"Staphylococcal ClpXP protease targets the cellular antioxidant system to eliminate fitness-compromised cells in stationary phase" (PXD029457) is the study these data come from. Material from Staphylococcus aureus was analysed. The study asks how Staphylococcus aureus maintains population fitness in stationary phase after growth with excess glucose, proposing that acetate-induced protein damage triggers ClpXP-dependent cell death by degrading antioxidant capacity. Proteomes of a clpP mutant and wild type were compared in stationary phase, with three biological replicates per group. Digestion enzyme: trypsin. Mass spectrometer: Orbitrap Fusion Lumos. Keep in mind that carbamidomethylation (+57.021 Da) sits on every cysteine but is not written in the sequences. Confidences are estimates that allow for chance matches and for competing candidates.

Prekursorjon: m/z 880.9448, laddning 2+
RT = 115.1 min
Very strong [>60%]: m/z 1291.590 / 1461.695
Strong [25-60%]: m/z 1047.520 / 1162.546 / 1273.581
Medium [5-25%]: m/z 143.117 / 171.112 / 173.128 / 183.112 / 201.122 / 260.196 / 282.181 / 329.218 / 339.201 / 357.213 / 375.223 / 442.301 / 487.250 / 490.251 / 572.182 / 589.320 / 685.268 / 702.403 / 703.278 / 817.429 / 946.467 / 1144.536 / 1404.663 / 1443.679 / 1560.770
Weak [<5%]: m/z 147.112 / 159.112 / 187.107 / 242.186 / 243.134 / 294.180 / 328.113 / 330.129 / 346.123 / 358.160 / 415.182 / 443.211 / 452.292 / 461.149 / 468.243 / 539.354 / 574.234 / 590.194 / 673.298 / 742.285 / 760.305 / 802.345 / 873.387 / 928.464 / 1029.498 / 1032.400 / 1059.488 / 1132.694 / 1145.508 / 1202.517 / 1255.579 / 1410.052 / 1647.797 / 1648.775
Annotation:
- 147.112: y1 +K
- 260.196: y2 +L
- 375.223: y3 +D
- 490.251: y4 +D
- 589.320: y5 +V
- 702.403: y6 +L
- 817.429: y7 +D
- 946.467: y8 +E
- 1047.520: y9 +T
- 1162.546: y10 +D
- 1291.590: y11 +E
- 1404.663: y12 +I
- 1461.695: y13 +G
- 1560.770: y14 +V
- 1647.797: y15 +S
- 201.122: b2 +IS
- 357.213: b4 +VG
- 1059.488: b10
- 242.186: y2-H2O
- 928.464: y8-H2O
- 1029.498: y9-H2O
- 1144.536: y10-H2O
- 1145.508: y10-NH3
- 1273.581: y11-H2O
- 1443.679: y13-H2O
- 183.112: b2-H2O
- 282.181: b3-H2O
- 339.201: b4-H2O
- 452.292: b5-H2O
- 173.128: a2
- 329.218: a4
- 143.117: int GI-CO
- 159.112: int SV-CO
- 171.112: int GI
- 187.107: int SV
- 243.134: int IE
- 328.113: int EDT-H2O
- 330.129: int VDD
- 346.123: int EDT
- 358.160: int IED
- 415.182: int GIED
- 443.211: int DLVD
- 461.149: int DTED
Best match: ISVGIEDTEDLVDDLK
Confidence: very high, 99%
Explained intensity: 87%
Cleavages seen: 15 of 15
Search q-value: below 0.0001
Measured neutral mass: 1759.875 Da
Residues whose order the peaks leave open: none